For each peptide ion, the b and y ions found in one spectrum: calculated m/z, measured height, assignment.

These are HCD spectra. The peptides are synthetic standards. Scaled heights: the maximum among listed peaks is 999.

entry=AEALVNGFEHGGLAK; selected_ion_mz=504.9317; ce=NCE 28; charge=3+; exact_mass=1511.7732
147.113 Th, 163 (y1)
201.087 Th, 673 (b2)
218.150 Th, 38 (y2)
272.124 Th, 331 (b3)
385.208 Th, 80 (b4)
429.727 Th, 50 (y8²⁺)
445.277 Th, 49 (y5)
458.238 Th, 166 (y9²⁺)
515.259 Th, 556 (y10²⁺)
564.793 Th, 755 (y11²⁺)
582.336 Th, 90 (y6)
598.320 Th, 36 (b6)
621.336 Th, 363 (y12²⁺)
656.854 Th, 999 (y13²⁺)
711.378 Th, 139 (y7)
858.447 Th, 40 (y8)
915.468 Th, 124 (y9)
1029.511 Th, 226 (y10)
1128.580 Th, 36 (y11)

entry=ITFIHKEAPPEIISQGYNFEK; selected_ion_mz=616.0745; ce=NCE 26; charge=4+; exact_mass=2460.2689
147.113 Th, 39 (y1)
215.139 Th, 60 (b2)
276.155 Th, 23 (y2)
346.531 Th, 2 (b9³⁺)
350.669 Th, 11 (y5²⁺)
362.207 Th, 17 (b3)
370.726 Th, 2 (b6²⁺)
378.882 Th, 7 (b10³⁺)
379.179 Th, 13 (y6²⁺)
421.896 Th, 35 (b11³⁺)
423.224 Th, 36 (y3)
443.209 Th, 48 (y7²⁺)
459.591 Th, 19 (b12³⁺)
470.766 Th, 12 (b8²⁺)
475.292 Th, 14 (b4)
486.725 Th, 116 (y8²⁺)
497.285 Th, 18 (b13³⁺)
519.293 Th, 20 (b9²⁺)
526.296 Th, 61 (b14³⁺)
537.267 Th, 72 (y4)
543.267 Th, 43 (y9²⁺)
567.819 Th, 16 (b10²⁺)
568.982 Th, 3 (b15³⁺)
587.989 Th, 15 (b16³⁺)
599.809 Th, 5 (y10²⁺)
612.350 Th, 29 (b5)
617.316 Th, 15 (y16³⁺)
632.340 Th, 539 (b11²⁺)
642.344 Th, 3 (b17³⁺)
688.882 Th, 999 (b12²⁺)
700.330 Th, 74 (y5)
729.381 Th, 6 (b19³⁺)
745.424 Th, 160 (b13²⁺)
749.720 Th, 4 (y19³⁺)
757.352 Th, 383 (y6)
761.383 Th, 10 (y13²⁺)
772.395 Th, 6 (b20³⁺)
783.402 Th, 7 (y20³⁺)
788.940 Th, 45 (b14²⁺)
852.970 Th, 6 (b15²⁺)
881.480 Th, 25 (b16²⁺)
885.410 Th, 90 (y7)
940.525 Th, 26 (b8)
963.012 Th, 3 (b17²⁺)
972.442 Th, 265 (y8)
1020.033 Th, 6 (b18²⁺)
1037.578 Th, 3 (b9)
1050.542 Th, 3 (y18²⁺)
1085.526 Th, 27 (y9)
1198.610 Th, 3 (y10)
1263.673 Th, 15 (b11)
1376.757 Th, 4 (b12)

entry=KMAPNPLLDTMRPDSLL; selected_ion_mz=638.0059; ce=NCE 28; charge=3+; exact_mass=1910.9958
132.102 Th, 612 (y1)
245.186 Th, 170 (y2)
320.168 Th, 195 (b6²⁺)
331.180 Th, 79 (b3)
376.710 Th, 95 (b7²⁺)
433.252 Th, 46 (b8²⁺)
490.765 Th, 43 (b9²⁺)
541.289 Th, 47 (b10²⁺)
542.276 Th, 708 (b5)
544.298 Th, 77 (y5)
637.345 Th, 673 (y11²⁺)
684.860 Th, 137 (b12²⁺)
700.399 Th, 83 (y6)
752.412 Th, 214 (b7)
790.900 Th, 102 (b14²⁺)
791.419 Th, 80 (y14²⁺)
831.439 Th, 113 (y7)
834.416 Th, 642 (b15²⁺)
890.958 Th, 999 (b16²⁺)
932.487 Th, 127 (y8)
980.523 Th, 61 (b9)
1047.514 Th, 305 (y9)
1160.598 Th, 238 (y10)

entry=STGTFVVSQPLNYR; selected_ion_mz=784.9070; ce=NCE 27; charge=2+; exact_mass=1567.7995
175.119 Th, 43 (y1)
189.087 Th, 71 (b2)
246.108 Th, 22 (b3)
338.182 Th, 73 (y2)
347.156 Th, 129 (b4)
439.230 Th, 3 (y7²⁺)
452.225 Th, 70 (y3)
488.764 Th, 5 (y8²⁺)
494.225 Th, 114 (b5)
538.298 Th, 10 (y9²⁺)
565.309 Th, 108 (y4)
593.293 Th, 168 (b6)
611.833 Th, 11 (y10²⁺)
662.356 Th, 870 (y11²⁺)
662.362 Th, 870 (y5)
690.867 Th, 4 (y12²⁺)
692.361 Th, 79 (b7)
779.393 Th, 22 (b8)
790.421 Th, 256 (y6)
877.453 Th, 999 (y7)
907.452 Th, 32 (b9)
976.521 Th, 973 (y8)
1004.505 Th, 5 (b10)
1075.589 Th, 476 (y9)
1117.589 Th, 5 (b11)
1222.658 Th, 226 (y10)
1231.632 Th, 3 (b12)
1323.706 Th, 19 (y11)
1380.727 Th, 41 (y12)
1394.695 Th, 3 (b13)

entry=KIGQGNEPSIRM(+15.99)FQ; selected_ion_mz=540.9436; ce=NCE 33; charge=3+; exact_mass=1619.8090
147.076 Th, 999 (y1)
242.186 Th, 99 (b2)
294.145 Th, 96 (y2)
299.208 Th, 22 (b3)
299.669 Th, 23 (b6²⁺)
355.686 Th, 59 (y5²⁺)
364.190 Th, 91 (b7²⁺)
412.717 Th, 15 (b8²⁺)
427.266 Th, 42 (b4)
441.180 Th, 13 (y3)
447.729 Th, 433 (y7²⁺)
456.233 Th, 31 (b9²⁺)
484.288 Th, 59 (b5)
590.825 Th, 42 (b11²⁺)
597.281 Th, 174 (y4)
598.331 Th, 203 (b6)
664.343 Th, 89 (b12²⁺)
710.365 Th, 202 (y5)
727.373 Th, 284 (b7)
737.877 Th, 80 (b13²⁺)
797.397 Th, 190 (y6)
894.450 Th, 276 (y7)
911.458 Th, 36 (b9)

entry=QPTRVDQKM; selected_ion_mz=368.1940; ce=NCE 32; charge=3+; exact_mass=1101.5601
150.058 Th, 999 (y1)
278.153 Th, 476 (y2)
327.166 Th, 351 (b3)
406.212 Th, 291 (y3)
413.214 Th, 584 (b7²⁺)
477.262 Th, 777 (b8²⁺)
487.758 Th, 225 (y8²⁺)
697.363 Th, 291 (b6)
825.421 Th, 173 (b7)

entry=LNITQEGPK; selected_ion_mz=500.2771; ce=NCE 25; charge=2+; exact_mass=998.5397
147.113 Th, 10 (y1)
228.134 Th, 999 (b2)
244.166 Th, 34 (y2)
301.187 Th, 105 (y3)
330.172 Th, 9 (y6²⁺)
341.218 Th, 115 (b3)
386.714 Th, 60 (y7²⁺)
430.230 Th, 69 (y4)
442.266 Th, 28 (b4)
443.735 Th, 56 (y8²⁺)
558.288 Th, 299 (y5)
570.325 Th, 4 (b5)
659.336 Th, 920 (y6)
699.367 Th, 13 (b6)
756.389 Th, 8 (b7)
772.420 Th, 917 (y7)
886.463 Th, 325 (y8)

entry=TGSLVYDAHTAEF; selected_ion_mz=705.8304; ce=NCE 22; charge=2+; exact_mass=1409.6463
159.076 Th, 93 (b2)
166.086 Th, 151 (y1)
246.108 Th, 276 (b3)
295.129 Th, 98 (y2)
359.193 Th, 384 (b4)
366.166 Th, 13 (y3)
458.261 Th, 544 (b5)
467.214 Th, 25 (y4)
523.251 Th, 12 (b10²⁺)
526.738 Th, 25 (y9²⁺)
558.770 Th, 43 (b11²⁺)
583.280 Th, 28 (y10²⁺)
604.273 Th, 68 (y5)
621.324 Th, 61 (b6)
623.291 Th, 420 (b12²⁺)
626.796 Th, 46 (y11²⁺)
655.307 Th, 7 (y12²⁺)
675.310 Th, 118 (y6)
736.351 Th, 38 (b7)
790.337 Th, 223 (y7)
807.388 Th, 14 (b8)
944.447 Th, 36 (b9)
953.400 Th, 999 (y8)
1045.495 Th, 23 (b10)
1052.468 Th, 435 (y9)
1116.532 Th, 104 (b11)
1165.552 Th, 74 (y10)
1245.575 Th, 67 (b12)
1252.584 Th, 41 (y11)
1309.606 Th, 12 (y12)

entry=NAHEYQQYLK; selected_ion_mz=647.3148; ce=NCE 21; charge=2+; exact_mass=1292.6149
147.113 Th, 59 (y1)
186.087 Th, 23 (b2)
260.197 Th, 35 (y2)
323.146 Th, 108 (b3)
423.260 Th, 16 (y3)
436.188 Th, 20 (b7²⁺)
452.189 Th, 87 (b4)
517.720 Th, 46 (b8²⁺)
551.319 Th, 20 (y4)
554.775 Th, 999 (y8²⁺)
574.262 Th, 16 (b9²⁺)
590.293 Th, 81 (y9²⁺)
615.252 Th, 19 (b5)
679.377 Th, 28 (y5)
743.311 Th, 26 (b6)
842.441 Th, 93 (y6)
871.369 Th, 19 (b7)
971.483 Th, 171 (y7)
1034.433 Th, 41 (b8)
1108.542 Th, 56 (y8)
1147.517 Th, 71 (b9)

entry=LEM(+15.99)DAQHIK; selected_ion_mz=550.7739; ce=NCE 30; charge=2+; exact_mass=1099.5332
147.113 Th, 581 (y1)
243.134 Th, 578 (b2)
260.197 Th, 178 (y2)
390.169 Th, 155 (b3)
397.256 Th, 352 (y3)
421.179 Th, 98 (b7²⁺)
429.711 Th, 719 (y7²⁺)
494.232 Th, 562 (y8²⁺)
596.352 Th, 184 (y5)
711.378 Th, 551 (y6)
841.351 Th, 164 (b7)
858.414 Th, 999 (y7)
987.456 Th, 170 (y8)

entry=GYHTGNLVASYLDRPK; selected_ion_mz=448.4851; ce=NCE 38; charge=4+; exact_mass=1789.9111
147.113 Th, 69 (y1)
200.637 Th, 7 (y3²⁺)
244.166 Th, 155 (y2)
314.692 Th, 61 (y5²⁺)
315.635 Th, 16 (b6²⁺)
358.151 Th, 163 (b3)
372.177 Th, 25 (b7²⁺)
396.224 Th, 280 (y6²⁺)
400.267 Th, 390 (y3)
439.740 Th, 294 (y7²⁺)
459.199 Th, 118 (b4)
475.259 Th, 209 (y8²⁺)
515.294 Th, 731 (y4)
516.220 Th, 78 (b5)
524.793 Th, 41 (y9²⁺)
628.378 Th, 999 (y5)
630.263 Th, 474 (b6)
638.356 Th, 12 (y11²⁺)
743.347 Th, 332 (b7)
791.441 Th, 400 (y6)
842.416 Th, 11 (b8)
878.473 Th, 280 (y7)
949.510 Th, 109 (y8)

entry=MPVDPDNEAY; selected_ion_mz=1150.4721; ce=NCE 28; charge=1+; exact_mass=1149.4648
229.101 Th, 35 (b2)
253.118 Th, 4 (y2)
328.169 Th, 81 (b3)
382.161 Th, 4 (y3)
443.196 Th, 395 (b4)
496.204 Th, 29 (y4)
540.249 Th, 23 (b5)
611.231 Th, 6 (y5)
655.276 Th, 205 (b6)
708.284 Th, 999 (y6)
769.319 Th, 159 (b7)
823.310 Th, 252 (y7)
898.361 Th, 371 (b8)
922.379 Th, 13 (y8)
969.398 Th, 284 (b9)
1019.432 Th, 185 (y9)